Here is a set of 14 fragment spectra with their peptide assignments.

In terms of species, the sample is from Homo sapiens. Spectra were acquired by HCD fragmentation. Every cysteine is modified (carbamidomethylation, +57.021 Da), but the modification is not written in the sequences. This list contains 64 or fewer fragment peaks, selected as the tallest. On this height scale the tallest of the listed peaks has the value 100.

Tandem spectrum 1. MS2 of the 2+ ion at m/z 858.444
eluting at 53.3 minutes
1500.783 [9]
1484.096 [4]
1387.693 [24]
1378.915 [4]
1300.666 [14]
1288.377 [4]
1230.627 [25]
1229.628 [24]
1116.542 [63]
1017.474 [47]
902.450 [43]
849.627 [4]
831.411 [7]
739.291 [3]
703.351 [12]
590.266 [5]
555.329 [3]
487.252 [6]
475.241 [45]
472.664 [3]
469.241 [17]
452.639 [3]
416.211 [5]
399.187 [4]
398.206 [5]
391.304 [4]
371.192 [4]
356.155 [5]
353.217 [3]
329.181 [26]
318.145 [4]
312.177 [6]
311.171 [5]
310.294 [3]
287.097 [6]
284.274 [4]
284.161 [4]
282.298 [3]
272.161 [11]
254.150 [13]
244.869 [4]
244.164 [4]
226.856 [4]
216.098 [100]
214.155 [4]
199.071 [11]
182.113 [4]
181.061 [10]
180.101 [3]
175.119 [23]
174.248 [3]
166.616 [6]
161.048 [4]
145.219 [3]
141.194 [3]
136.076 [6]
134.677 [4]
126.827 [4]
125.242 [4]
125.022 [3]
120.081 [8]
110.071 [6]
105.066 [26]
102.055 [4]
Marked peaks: 110.071 immonium H | 136.076 immonium Y | 175.119 y(1) | 199.071 b(2)-NH3 | 216.098 b(2) | 254.150 int. LSA-H2O | 272.161 int. LSA | 311.171 b(3)-H2O | 312.177 y(2) | 329.181 b(3) | 398.206 b(4)-H2O | 399.187 b(4)-NH3 | 416.211 b(4) | 469.241 b(5)-H2O | 475.241 y(3) | 487.252 b(5) | 590.266 y(4) | 703.351 y(5) | 831.411 y(6) | 902.450 y(7) | 1017.474 y(8) | 1116.542 y(9) | 1229.628 y(10) | 1230.627 y(10) isotope | 1300.666 y(11) | 1387.693 y(12) | 1500.783 y(13)
Best candidate: SQLSALVDAQLDYHR (99%)
Calculated monoisotopic mass: 1714.8638 Da; Explained intensity: 76%; Bond coverage: 13 of 14

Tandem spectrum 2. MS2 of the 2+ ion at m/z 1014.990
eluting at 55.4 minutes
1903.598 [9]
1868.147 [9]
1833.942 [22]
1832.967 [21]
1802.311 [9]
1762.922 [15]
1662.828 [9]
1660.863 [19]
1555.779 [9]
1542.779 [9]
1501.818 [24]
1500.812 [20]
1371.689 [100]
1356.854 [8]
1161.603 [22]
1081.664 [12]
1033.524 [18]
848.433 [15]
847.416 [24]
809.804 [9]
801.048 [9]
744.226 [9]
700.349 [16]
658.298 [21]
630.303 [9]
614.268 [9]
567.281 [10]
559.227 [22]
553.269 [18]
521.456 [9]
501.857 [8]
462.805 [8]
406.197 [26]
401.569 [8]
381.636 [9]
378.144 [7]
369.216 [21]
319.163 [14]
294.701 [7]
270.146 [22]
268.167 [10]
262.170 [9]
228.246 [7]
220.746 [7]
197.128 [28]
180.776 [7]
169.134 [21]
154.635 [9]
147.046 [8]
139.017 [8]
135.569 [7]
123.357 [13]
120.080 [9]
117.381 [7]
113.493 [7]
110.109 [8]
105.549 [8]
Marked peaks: 120.080 immonium F | 169.134 a(2) | 197.128 b(2) | 268.167 b(3) | 270.146 int. PAT | 319.163 y(3) | 369.216 b(4) | 406.197 y(4) | 553.269 y(5) | 658.298 b(6) | 847.416 y(7) | 1033.524 y(9) | 1371.689 y(12)
Best candidate: VPATCEPIQSVFFFSGDK (90%)
Calculated monoisotopic mass: 2027.9663 Da; Explained intensity: 41%; Bond coverage: 9 of 17

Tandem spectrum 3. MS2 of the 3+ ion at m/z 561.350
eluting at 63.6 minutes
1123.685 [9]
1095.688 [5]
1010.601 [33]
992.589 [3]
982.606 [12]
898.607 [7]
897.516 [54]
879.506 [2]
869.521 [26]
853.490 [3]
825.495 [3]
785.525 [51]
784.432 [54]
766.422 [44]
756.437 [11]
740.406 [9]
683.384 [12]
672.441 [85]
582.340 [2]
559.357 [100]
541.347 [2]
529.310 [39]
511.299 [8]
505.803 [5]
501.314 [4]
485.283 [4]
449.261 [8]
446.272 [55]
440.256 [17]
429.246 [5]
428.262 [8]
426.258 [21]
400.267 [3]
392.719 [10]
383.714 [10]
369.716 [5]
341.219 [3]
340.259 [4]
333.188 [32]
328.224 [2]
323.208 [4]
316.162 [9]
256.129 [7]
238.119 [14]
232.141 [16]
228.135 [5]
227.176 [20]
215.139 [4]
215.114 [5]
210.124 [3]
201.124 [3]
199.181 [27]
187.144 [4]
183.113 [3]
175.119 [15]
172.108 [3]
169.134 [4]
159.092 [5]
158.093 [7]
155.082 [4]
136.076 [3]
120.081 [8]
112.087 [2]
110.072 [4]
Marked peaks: 112.087 immonium R-NH3 | 155.082 int. PG | 158.093 b(3)^2+ | 175.119 y(1) | 183.113 int. SI-H2O | 187.144 int. IT-CO | 199.181 int. IL-CO | 201.124 int. SI | 215.114 y(2)-NH3 | 215.139 int. IT | 227.176 int. IL | 232.141 y(2) | 238.119 int. TPG-H2O | 256.129 int. TPG | 316.162 y(3)-NH3 | 328.224 int. TIL | 333.188 y(3) | 340.259 int. ILI | 383.714 b(8)-H2O^2+ | 392.719 b(8)^2+ | 400.267 a(4) | 428.262 b(4) | 429.246 y(4)-NH3 | 440.256 b(9)-H2O^2+ | 446.272 y(4) | 449.261 b(9)^2+ | 501.314 a(5) | 505.803 b(10)^2+ | 511.299 b(5)-H2O | 529.310 b(5) | 541.347 y(5)-H2O | 559.357 y(5) | 672.441 y(6) | 683.384 b(7) | 756.437 a(8) | 766.422 b(8)-H2O | 784.432 b(8) | 785.525 y(7) | 869.521 a(9) | 879.506 b(9)-H2O | 897.516 b(9) | 898.607 y(8) | 982.606 a(10) | 992.589 b(10)-H2O | 1010.601 b(10) | 1095.688 a(11) | 1123.685 b(11)
Best candidate: RASITPGTILIILTGR (99%)
Calculated monoisotopic mass: 1681.0250 Da; Explained intensity: 91%; Bond coverage: 12 of 15

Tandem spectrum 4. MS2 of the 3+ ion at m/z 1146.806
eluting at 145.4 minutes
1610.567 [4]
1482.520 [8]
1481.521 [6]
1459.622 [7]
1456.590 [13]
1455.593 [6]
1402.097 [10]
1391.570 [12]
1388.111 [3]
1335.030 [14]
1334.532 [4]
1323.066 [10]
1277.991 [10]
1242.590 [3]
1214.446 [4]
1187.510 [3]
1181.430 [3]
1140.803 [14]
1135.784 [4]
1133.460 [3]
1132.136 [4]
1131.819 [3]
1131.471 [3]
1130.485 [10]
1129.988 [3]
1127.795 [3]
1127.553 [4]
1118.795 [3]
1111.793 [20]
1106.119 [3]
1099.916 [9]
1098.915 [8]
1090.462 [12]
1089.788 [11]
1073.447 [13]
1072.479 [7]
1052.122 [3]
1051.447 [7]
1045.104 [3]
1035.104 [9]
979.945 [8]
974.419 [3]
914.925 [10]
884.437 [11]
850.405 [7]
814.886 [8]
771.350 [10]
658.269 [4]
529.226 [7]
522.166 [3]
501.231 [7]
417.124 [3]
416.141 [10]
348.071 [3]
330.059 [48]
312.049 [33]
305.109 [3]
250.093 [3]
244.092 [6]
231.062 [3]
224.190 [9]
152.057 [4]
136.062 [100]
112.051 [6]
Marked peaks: 416.141 b(4) | 417.124 int. GEDD | 501.231 a(5) | 522.166 y(5) | 529.226 b(5) | 658.269 b(6) | 771.350 b(7) | 814.886 b(14)^2+ | 850.405 b(15)^2+ | 884.437 b(8) | 914.925 b(16)^2+ | 1072.479 b(19)^2+ | 1098.915 y(20)^2+ | 1127.553 b(10) | 1127.795 y(30)^3+ | 1129.988 b(20)^2+ | 1140.803 precursor-H2O^3+ | 1187.510 b(21)^2+ | 1242.590 b(11) | 1277.991 y(23)^2+ | 1323.066 b(23)^2+ | 1334.532 y(24)^2+ | 1402.097 b(25)^2+ | 1455.593 y(26)^2+ | 1481.521 y(14) | 1482.520 y(14) isotope | 1610.567 y(15)
Best candidate: GDDQLELIKDDEKEAEEGEDDRDSANGEDDS (99%)
Calculated monoisotopic mass: 3437.3986 Da; Explained intensity: 31%; Bond coverage: 18 of 30

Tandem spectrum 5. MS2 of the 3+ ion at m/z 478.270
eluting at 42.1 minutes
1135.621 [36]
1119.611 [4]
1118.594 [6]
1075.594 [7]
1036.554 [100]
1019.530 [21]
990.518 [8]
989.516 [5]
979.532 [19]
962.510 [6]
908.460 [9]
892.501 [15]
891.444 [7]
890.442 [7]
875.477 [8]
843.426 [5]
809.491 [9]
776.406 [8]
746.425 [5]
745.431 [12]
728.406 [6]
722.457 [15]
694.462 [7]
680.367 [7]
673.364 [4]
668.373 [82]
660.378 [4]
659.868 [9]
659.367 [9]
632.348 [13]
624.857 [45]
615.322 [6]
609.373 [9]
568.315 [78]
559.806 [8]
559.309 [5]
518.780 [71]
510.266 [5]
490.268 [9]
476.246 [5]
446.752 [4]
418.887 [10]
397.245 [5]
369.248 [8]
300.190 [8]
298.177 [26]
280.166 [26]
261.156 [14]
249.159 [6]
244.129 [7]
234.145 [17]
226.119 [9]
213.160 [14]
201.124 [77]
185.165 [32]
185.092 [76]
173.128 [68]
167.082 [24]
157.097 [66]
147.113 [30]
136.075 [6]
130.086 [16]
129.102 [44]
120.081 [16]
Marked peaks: 120.081 immonium F | 129.102 y(1)-H2O | 130.086 y(1)-NH3 | 147.113 y(1) | 157.097 a(2) | 167.082 b(2)-H2O | 173.128 int. SL-CO | 185.092 b(2) | 185.165 int. LV-CO | 201.124 int. SL | 213.160 int. LV | 244.129 y(2)-NH3 | 261.156 y(2) | 280.166 b(3)-H2O | 298.177 b(3) | 300.190 int. SLV | 369.248 a(4) | 397.245 b(4) | 446.752 y(7)^2+ | 476.246 y(4) | 490.268 y(8)^2+ | 510.266 y(9)-NH3^2+ | 518.780 y(9)^2+ | 559.309 y(10)-H2O^2+ | 559.806 y(10)-NH3^2+ | 568.315 y(10)^2+ | 615.322 y(5)-NH3 | 624.857 y(11)^2+ | 632.348 y(5) | 659.367 y(12)-H2O^2+ | 659.868 y(12)-H2O^2+ isotope | 668.373 y(12)^2+ | 728.406 y(6)-NH3 | 745.431 y(6) | 875.477 y(7)-NH3 | 892.501 y(7) | 962.510 y(8)-NH3 | 979.532 y(8) | 1019.530 y(9)-NH3 | 1036.554 y(9) | 1118.594 y(10)-NH3 | 1135.621 y(10)
Best candidate: PSLVGSFIRSQNK (99%)
Calculated monoisotopic mass: 1431.7834 Da; Explained intensity: 87%; Bond coverage: 11 of 12

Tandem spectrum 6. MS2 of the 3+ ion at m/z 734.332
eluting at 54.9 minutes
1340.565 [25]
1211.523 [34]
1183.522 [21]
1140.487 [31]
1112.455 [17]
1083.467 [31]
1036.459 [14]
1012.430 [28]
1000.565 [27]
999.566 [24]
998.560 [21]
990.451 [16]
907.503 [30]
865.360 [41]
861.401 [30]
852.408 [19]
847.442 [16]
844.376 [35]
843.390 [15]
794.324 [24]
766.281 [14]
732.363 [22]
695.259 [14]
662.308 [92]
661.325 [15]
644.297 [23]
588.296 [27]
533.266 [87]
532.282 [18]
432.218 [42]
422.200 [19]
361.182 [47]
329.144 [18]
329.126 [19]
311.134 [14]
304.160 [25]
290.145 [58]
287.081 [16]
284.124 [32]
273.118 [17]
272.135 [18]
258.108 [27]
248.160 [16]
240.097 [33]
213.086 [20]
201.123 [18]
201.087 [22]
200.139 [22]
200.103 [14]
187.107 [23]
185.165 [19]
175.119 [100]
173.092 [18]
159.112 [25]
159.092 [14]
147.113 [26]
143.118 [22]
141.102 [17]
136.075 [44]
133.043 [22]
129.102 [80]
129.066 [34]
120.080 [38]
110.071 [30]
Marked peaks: 110.071 immonium H | 120.080 immonium F | 129.066 int. AG | 133.043 immonium C(cam) | 136.075 immonium Y | 159.112 a(2) | 173.092 int. TA | 175.119 y(1) | 187.107 b(2) | 200.103 int. QA | 201.087 int. AE | 240.097 int. EQ-H2O | 258.108 int. EQ | 272.135 y(2)-H2O | 273.118 y(2)-NH3 | 290.145 y(2) | 311.134 int. AEQ-H2O | 329.126 b(3)-H2O | 329.144 int. AEQ | 361.182 y(3) | 422.200 y(8)-H2O^2+ | 432.218 y(4) | 533.266 y(5) | 644.297 y(6)-H2O | 662.308 y(6) | 794.324 b(6) | 843.390 y(8)-H2O | 844.376 y(8)-NH3 | 861.401 y(8) | 865.360 b(7) | 990.451 y(9) | 1012.430 b(8) | 1083.467 b(9) | 1140.487 b(10) | 1211.523 b(11) | 1340.565 b(12)
Best candidate: VSCFYHAFAGAEQAETAAN(deam)R (99%)
Calculated monoisotopic mass: 2199.9644 Da; Explained intensity: 66%; Bond coverage: 14 of 19

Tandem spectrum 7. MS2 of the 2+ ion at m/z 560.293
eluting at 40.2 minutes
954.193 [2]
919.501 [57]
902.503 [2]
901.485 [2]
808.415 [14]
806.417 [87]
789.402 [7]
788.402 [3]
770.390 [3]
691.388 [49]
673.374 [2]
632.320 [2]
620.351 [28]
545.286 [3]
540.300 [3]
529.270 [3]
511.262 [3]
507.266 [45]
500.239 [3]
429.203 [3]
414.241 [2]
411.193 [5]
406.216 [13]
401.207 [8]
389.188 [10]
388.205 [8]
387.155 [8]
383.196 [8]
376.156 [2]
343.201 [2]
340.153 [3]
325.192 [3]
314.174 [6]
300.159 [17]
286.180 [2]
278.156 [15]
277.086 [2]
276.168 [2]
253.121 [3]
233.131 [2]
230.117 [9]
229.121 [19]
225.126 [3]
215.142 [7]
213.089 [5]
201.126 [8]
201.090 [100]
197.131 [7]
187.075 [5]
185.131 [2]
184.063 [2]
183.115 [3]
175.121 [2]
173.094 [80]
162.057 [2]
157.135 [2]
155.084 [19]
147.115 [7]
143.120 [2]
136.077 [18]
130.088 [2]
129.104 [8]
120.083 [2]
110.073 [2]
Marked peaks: 129.104 y(1)-H2O | 130.088 y(1)-NH3 | 147.115 y(1) | 157.135 int. AL-CO | 173.094 a(2) | 185.131 int. AL | 187.075 int. DA | 197.131 int. LT-H2O | 201.090 b(2) | 201.126 int. ID-CO | 215.142 int. LT | 229.121 int. ID | 230.117 int. TQ | 278.156 y(2) | 286.180 a(3) | 300.159 int. IDA | 314.174 b(3) | 325.192 int. LTQ-H2O | 343.201 int. LTQ | 388.205 y(3)-H2O | 389.188 y(3)-NH3 | 401.207 a(4) | 406.216 y(3) | 411.193 b(4)-H2O | 414.241 int. ALTQ | 429.203 b(4) | 500.239 b(5) | 507.266 y(4) | 620.351 y(5) | 673.374 y(6)-H2O | 691.388 y(6) | 788.402 y(7)-H2O | 806.417 y(7) | 901.485 y(8)-H2O | 919.501 y(8)
Best candidate: AEIDALTQMK (99%)
Calculated monoisotopic mass: 1118.5642 Da; Explained intensity: 83%; Bond coverage: 8 of 9

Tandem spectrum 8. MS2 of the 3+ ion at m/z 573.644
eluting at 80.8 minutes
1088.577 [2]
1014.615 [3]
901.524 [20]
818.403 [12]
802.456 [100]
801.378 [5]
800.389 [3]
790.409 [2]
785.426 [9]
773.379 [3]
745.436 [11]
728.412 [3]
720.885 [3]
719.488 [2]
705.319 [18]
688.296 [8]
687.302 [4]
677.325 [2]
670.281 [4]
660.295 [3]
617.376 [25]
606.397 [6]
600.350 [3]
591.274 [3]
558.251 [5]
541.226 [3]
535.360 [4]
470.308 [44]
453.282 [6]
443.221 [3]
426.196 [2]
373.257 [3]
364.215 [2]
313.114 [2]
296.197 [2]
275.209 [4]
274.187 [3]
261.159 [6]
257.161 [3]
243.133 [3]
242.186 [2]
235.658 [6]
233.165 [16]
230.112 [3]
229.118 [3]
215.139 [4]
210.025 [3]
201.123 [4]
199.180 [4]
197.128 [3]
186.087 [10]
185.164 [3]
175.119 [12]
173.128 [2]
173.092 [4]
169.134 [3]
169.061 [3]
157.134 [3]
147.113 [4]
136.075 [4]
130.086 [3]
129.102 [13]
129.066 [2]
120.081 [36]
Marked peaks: 120.081 immonium F | 169.134 int. PV-CO | 175.119 y(1) | 186.087 int. AN | 197.128 int. PV | 233.165 a(2) | 235.658 y(4)^2+ | 257.161 y(2)-NH3 | 261.159 b(2) | 274.187 y(2) | 296.197 int. PVV | 373.257 y(3) | 453.282 y(4)-NH3 | 470.308 y(4) | 591.274 b(6) | 600.350 y(11)^2+ | 617.376 y(5) | 677.325 a(7) | 687.302 b(7)-H2O | 688.296 b(7)-NH3 | 705.319 b(7) | 720.885 y(14)-H2O^2+ | 728.412 y(6)-NH3 | 745.436 y(6) | 785.426 y(7)-NH3 | 790.409 a(8) | 800.389 b(8)-H2O | 801.378 b(8)-NH3 | 802.456 y(7) | 818.403 b(8) | 901.524 y(8) | 1014.615 y(9)
Best candidate: LFDGSANLVGQFPVVR (99%)
Calculated monoisotopic mass: 1717.9152 Da; Explained intensity: 77%; Bond coverage: 12 of 15

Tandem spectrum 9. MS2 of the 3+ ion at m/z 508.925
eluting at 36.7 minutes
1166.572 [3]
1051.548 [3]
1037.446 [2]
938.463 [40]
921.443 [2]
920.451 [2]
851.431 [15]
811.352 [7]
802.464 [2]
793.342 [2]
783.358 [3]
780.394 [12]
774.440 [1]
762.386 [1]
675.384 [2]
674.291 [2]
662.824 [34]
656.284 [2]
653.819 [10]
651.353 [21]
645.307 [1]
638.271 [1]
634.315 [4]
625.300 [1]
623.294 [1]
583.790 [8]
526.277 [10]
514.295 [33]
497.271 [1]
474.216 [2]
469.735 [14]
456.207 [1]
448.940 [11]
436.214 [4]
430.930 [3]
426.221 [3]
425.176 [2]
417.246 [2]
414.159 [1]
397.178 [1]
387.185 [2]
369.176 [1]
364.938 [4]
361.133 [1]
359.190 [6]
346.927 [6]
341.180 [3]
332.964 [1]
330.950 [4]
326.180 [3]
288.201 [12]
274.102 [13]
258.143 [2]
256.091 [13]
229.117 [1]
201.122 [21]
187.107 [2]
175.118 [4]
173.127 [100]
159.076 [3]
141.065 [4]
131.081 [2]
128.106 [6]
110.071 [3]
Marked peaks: 110.071 immonium H | 131.081 int. GT-CO | 141.065 int. GT-H2O | 159.076 int. GT | 173.127 a(2) | 175.118 y(1) | 201.122 b(2) | 229.117 int. DI | 256.091 int. GTD-H2O | 258.143 b(3) | 274.102 int. GTD | 288.201 y(2) | 326.180 y(5)^2+ | 341.180 b(4)-H2O | 359.190 b(4) | 387.185 int. IGTD | 417.246 y(3) | 425.176 int. SAQ(deam)H | 426.221 y(7)^2+ | 456.207 b(5)-H2O | 469.735 y(8)^2+ | 474.216 b(5) | 497.271 y(4)-NH3 | 514.295 y(4) | 526.277 y(9)^2+ | 583.790 y(10)^2+ | 634.315 y(11)^2+ | 651.353 y(5) | 653.819 y(12)-H2O^2+ | 662.824 y(12)^2+ | 762.386 y(6)-H2O | 780.394 y(6) | 851.431 y(7) | 920.451 y(8)-H2O | 921.443 y(8)-NH3 | 938.463 y(8) | 1051.548 y(9) | 1166.572 y(10)
Best candidate: SIGTDISAQ(deam)HPELR (99%)
Calculated monoisotopic mass: 1523.7580 Da; Explained intensity: 85%; Bond coverage: 12 of 13

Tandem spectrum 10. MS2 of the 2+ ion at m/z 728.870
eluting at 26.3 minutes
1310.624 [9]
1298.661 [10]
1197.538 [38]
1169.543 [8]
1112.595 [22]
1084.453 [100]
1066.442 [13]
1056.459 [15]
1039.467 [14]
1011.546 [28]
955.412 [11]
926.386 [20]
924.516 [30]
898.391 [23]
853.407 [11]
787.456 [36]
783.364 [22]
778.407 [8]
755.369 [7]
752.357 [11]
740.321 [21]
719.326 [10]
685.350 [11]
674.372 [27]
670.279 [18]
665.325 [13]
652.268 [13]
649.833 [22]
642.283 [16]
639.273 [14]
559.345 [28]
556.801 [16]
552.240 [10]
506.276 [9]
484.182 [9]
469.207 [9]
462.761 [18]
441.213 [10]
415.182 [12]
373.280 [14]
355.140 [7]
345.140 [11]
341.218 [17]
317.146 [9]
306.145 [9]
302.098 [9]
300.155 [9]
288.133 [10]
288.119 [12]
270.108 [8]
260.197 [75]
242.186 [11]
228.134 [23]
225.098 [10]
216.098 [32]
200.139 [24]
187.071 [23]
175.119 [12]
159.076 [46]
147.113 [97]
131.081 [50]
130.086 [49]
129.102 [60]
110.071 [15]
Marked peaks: 110.071 immonium H | 129.102 y(1)-H2O | 130.086 y(1)-NH3 | 131.081 a(2) | 147.113 y(1) | 159.076 b(2) | 187.071 int. GE | 216.098 b(3) | 225.098 int. SH | 242.186 y(2)-H2O | 260.197 y(2) | 270.108 int. GET-H2O | 288.119 int. GET | 300.155 int. GEI | 302.098 int. DGE | 317.146 a(4) | 345.140 b(4) | 373.280 y(3) | 415.182 int. LDGE | 462.761 y(8)^2+ | 469.207 b(10)-H2O^2+ | 506.276 y(9)^2+ | 556.801 y(10)^2+ | 559.345 y(5) | 642.283 a(7) | 649.833 y(12)^2+ | 652.268 b(7)-H2O | 670.279 b(7) | 674.372 y(6) | 685.350 y(13)^2+ | 755.369 a(8) | 783.364 b(8) | 787.456 y(7) | 898.391 b(9) | 924.516 y(8) | 955.412 b(10) | 1011.546 y(9) | 1056.459 a(11) | 1066.442 b(11)-H2O | 1084.453 b(11) | 1112.595 y(10) | 1169.543 a(12) | 1197.538 b(12) | 1298.661 y(12) | 1310.624 b(13)
Best candidate: SAGETSHLDGEILK (99%)
Calculated monoisotopic mass: 1455.7205 Da; Explained intensity: 81%; Bond coverage: 13 of 13

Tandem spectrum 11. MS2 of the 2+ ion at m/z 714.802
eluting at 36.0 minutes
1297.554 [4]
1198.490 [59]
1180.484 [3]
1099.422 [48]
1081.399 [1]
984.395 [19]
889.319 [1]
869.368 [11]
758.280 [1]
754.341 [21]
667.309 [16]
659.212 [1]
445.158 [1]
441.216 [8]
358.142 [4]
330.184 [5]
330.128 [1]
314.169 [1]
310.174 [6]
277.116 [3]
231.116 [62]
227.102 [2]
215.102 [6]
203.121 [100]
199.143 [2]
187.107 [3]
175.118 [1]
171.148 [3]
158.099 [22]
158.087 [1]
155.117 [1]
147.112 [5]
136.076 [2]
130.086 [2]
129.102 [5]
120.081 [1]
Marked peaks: 129.102 y(1)-H2O | 130.086 y(1)-NH3 | 136.076 immonium Y | 147.112 y(1) | 171.148 int. VV-CO | 187.107 int. VD-CO | 199.143 int. VV | 203.121 a(2) | 215.102 int. VD | 227.102 int. PE | 231.116 b(2) | 310.174 y(2) | 314.169 int. VVD | 330.128 int. VDD | 330.184 b(3) | 358.142 int. PEM | 441.216 y(3) | 445.158 int. VDDD | 667.309 y(5) | 754.341 y(6) | 869.368 y(7) | 984.395 y(8) | 1099.422 y(9) | 1180.484 y(10)-H2O | 1198.490 y(10) | 1297.554 y(11)
Best candidate: MVVDDDSPEMYK (99%)
Calculated monoisotopic mass: 1427.5949 Da; Explained intensity: 92%; Bond coverage: 10 of 11

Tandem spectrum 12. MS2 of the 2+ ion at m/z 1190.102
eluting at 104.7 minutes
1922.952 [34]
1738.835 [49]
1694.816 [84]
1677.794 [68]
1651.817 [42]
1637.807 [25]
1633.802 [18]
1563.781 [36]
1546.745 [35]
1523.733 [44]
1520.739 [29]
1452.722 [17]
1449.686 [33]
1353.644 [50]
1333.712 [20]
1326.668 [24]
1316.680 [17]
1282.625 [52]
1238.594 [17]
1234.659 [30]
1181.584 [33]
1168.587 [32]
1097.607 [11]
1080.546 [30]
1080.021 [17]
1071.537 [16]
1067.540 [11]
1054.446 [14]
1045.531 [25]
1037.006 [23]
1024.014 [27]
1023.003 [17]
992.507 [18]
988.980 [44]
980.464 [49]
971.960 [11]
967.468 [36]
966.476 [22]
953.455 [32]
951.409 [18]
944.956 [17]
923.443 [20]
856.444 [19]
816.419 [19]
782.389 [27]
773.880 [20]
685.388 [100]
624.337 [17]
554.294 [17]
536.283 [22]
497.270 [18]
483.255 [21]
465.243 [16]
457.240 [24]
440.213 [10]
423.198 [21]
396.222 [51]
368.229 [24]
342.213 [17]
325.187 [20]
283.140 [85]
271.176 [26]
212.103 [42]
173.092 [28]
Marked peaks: 212.103 int. PN | 271.176 b(2) | 283.140 int. PNA | 325.187 b(3)-NH3 | 342.213 b(3) | 396.222 int. PNAL | 423.198 int. AHVD | 440.213 b(4)-NH3 | 457.240 b(4) | 483.255 int. PNALS | 554.294 int. PNALSA | 624.337 b(6)-NH3 | 685.388 y(7) | 773.880 b(15)-NH3^2+ | 782.389 b(15)^2+ | 816.419 y(8) | 856.444 b(8) | 944.956 b(18)-NH3^2+ | 953.455 b(18)^2+ | 980.464 b(19)-NH3^2+ | 988.980 b(19)^2+ | 1037.006 b(20)-NH3^2+ | 1045.531 b(20)^2+ | 1080.021 b(21)-H2O^2+ | 1097.607 b(11) | 1181.584 precursor-NH3^2+ | 1234.659 b(12) | 1282.625 y(12) | 1316.680 b(13)-NH3 | 1333.712 b(13) | 1353.644 y(13) | 1452.722 y(14) | 1523.733 y(15) | 1546.745 b(15)-NH3 | 1563.781 b(15) | 1637.807 y(16) | 1677.794 b(16)-NH3 | 1694.816 b(16) | 1738.835 y(17) | 1922.952 y(19)
Best candidate: (carb)-KVADALTNAVAHVDDMPNALSAL (99%)
Calculated monoisotopic mass: 2378.1900 Da; Explained intensity: 71%; Bond coverage: 16 of 22

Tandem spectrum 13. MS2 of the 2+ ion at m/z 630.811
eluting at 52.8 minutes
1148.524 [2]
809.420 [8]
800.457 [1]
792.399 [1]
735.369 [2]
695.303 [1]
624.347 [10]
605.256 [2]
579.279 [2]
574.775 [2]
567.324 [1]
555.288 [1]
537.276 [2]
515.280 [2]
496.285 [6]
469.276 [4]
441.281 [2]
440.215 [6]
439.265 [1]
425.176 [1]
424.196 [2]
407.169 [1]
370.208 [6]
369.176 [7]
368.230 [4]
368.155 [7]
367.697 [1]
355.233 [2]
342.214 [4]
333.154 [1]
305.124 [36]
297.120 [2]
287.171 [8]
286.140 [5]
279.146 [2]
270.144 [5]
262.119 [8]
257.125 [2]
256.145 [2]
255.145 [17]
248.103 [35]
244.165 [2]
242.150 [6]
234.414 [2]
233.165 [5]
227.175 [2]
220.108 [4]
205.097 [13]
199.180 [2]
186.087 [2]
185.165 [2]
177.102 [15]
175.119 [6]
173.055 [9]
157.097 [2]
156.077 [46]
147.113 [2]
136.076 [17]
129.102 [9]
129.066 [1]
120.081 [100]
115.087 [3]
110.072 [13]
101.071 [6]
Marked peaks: 101.071 immonium Q | 110.072 immonium H | 120.081 immonium F | 129.066 int. GA | 156.077 y(1) | 177.102 int. FG-CO | 186.087 int. GQ | 205.097 int. FG | 220.108 a(2) | 242.150 int. GAL | 248.103 b(2) | 255.145 y(2) | 257.125 int. QGA | 262.119 int. GFG | 305.124 b(3) | 333.154 int. FGQ | 368.230 y(3) | 439.265 y(4) | 496.285 y(5) | 567.324 y(6) | 624.347 y(7) | 792.399 y(9)-NH3 | 809.420 y(9)
Best candidate: (carb)-GFGFGQGAGALVH (99%)
Calculated monoisotopic mass: 1259.6047 Da; Explained intensity: 69%; Bond coverage: 10 of 12

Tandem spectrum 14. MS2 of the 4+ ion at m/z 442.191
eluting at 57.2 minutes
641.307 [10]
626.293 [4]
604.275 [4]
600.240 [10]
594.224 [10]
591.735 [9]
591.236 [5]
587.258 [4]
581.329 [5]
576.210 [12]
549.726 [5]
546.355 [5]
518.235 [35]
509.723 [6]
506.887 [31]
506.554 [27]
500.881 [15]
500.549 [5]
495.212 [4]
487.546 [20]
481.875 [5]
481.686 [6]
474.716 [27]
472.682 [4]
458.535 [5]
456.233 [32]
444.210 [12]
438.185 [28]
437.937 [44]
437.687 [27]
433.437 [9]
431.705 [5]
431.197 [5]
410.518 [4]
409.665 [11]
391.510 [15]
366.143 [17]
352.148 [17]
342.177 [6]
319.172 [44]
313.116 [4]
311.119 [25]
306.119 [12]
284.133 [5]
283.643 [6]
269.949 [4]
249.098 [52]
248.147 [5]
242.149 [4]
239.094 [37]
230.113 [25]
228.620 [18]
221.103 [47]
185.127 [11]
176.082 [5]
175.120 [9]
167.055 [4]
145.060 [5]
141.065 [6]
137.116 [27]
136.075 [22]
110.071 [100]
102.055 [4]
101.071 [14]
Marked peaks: 101.071 immonium Q | 110.071 immonium H | 136.075 immonium Y | 145.060 int. GS | 175.120 y(1) | 221.103 a(2) | 228.620 y(4)^2+ | 249.098 b(2) | 283.643 y(5)-H2O^2+ | 284.133 y(5)-NH3^2+ | 306.119 b(3) | 319.172 y(3) | 366.143 b(8)^2+ | 391.510 y(11)^3+ | 409.665 b(9)^2+ | 410.518 y(12)^3+ | 431.197 y(8)^2+ | 437.687 precursor-H2O^4+ | 437.937 precursor-NH3^4+ | 438.185 precursor-NH3^4+ isotope | 456.233 y(4) | 458.535 y(14)^3+ | 472.682 b(11)-H2O^2+ | 474.716 y(9)^2+ | 481.686 b(11)^2+ | 487.546 y(15)^3+ | 506.554 y(16)^3+ | 506.887 y(16)^3+ isotope | 509.723 y(10)-NH3^2+ | 518.235 y(10)^2+ | 576.210 b(7)-H2O | 591.735 b(13)^2+ | 594.224 b(7) | 641.307 y(6)
Best candidate: (pyro)-QHGSGSGHSSGYGQHGSR (99%)
Calculated monoisotopic mass: 1764.7313 Da; Explained intensity: 72%; Bond coverage: 14 of 17